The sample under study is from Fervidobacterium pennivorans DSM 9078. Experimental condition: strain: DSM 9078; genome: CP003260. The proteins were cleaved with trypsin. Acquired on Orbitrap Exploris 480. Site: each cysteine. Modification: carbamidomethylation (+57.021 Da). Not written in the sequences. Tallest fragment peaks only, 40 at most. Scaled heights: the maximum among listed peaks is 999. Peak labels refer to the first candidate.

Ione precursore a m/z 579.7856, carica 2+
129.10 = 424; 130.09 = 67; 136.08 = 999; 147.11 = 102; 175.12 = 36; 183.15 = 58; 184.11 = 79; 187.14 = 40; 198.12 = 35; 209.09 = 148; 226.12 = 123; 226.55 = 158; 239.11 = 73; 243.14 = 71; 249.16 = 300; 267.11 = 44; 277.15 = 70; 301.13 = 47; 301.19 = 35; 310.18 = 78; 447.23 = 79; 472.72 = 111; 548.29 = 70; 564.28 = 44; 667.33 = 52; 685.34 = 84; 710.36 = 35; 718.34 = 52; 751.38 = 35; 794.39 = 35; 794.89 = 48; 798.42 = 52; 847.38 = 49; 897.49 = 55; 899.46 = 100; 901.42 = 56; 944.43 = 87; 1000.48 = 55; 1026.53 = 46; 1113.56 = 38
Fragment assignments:
mz,ion
175.12,y1 +R
718.34,y6
847.38,y7 +E
944.43,y8 +P
472.72,y8²⁺
187.14,a2
Possible identities:
  LTPEEEEGVR | fair